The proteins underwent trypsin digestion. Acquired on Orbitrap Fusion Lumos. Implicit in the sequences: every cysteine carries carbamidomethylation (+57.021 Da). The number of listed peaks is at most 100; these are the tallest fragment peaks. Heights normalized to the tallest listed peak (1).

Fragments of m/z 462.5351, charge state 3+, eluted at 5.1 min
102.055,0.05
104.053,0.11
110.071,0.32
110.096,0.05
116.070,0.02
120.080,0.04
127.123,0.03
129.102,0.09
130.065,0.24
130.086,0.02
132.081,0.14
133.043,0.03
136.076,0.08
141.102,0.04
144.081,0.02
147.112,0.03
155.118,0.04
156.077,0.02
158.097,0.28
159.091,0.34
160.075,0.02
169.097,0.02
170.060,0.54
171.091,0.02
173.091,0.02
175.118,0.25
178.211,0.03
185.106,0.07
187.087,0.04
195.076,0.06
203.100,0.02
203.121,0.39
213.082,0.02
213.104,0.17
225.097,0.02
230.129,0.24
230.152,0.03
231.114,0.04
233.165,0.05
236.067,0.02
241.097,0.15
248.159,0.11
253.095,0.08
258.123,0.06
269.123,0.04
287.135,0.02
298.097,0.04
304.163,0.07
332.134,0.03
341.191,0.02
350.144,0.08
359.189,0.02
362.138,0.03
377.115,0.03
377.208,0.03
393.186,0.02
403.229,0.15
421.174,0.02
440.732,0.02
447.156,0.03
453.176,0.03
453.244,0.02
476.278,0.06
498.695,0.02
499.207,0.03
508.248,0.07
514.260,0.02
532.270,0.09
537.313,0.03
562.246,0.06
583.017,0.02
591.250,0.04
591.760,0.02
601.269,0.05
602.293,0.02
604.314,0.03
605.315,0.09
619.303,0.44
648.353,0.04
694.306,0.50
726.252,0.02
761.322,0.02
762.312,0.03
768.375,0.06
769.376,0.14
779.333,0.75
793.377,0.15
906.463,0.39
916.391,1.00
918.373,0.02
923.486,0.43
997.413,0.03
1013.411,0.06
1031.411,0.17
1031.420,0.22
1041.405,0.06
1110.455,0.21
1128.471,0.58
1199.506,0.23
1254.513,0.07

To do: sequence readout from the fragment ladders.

The precursor ion (m/z 462.5351, charge 3+) has a neutral mass of 1384.583 Da.

y series read C-terminus first; origin at water plus a proton (19.018):
y1 175.118: +156.100 = R
y2 304.163: +129.045 = E
y3 403.229: +99.066 = V
y4 532.270: +129.041 = E
y5 619.303: +87.033 = S
y6 779.333: +160.030 = C(+57.02)
y7 916.391: +137.058 = H
y8 1031.420: +115.029 = D
y9 1128.471: +97.051 = P
y10 1199.506: +71.035 = A
Between the last y ion and the whole peptide (MH+): 186.08 = W

Spectrum assigned to WAPDHCSEVER (calc. 1384.583 Da).

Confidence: 0.99
Fragment assignments:
- immonium E, 102.055
- immonium H, 110.071
- immonium C(cam), 133.043
- int. AP-CO, 141.102
- immonium W, 159.091
- int. AP, 169.097
- y1, 175.118
- int. DH-CO, 225.097
- a2, 230.129
- int. DH, 253.095
- b2, 258.123
- y2-NH3, 287.135
- int. HC, 298.097
- y2, 304.163
- int. PDH, 350.144
- y3, 403.229
- y4-H2O, 514.260
- y4, 532.270
- y10-H2O 2+, 591.250
- y5, 619.303
- int. PDHCSE, 726.252
- y6-H2O, 761.322
- y6-NH3, 762.312
- y6, 779.333
- y7, 916.391
- y8-H2O, 1013.411
- y8, 1031.420
- y9-H2O, 1110.455
- y9, 1128.471
- y10, 1199.506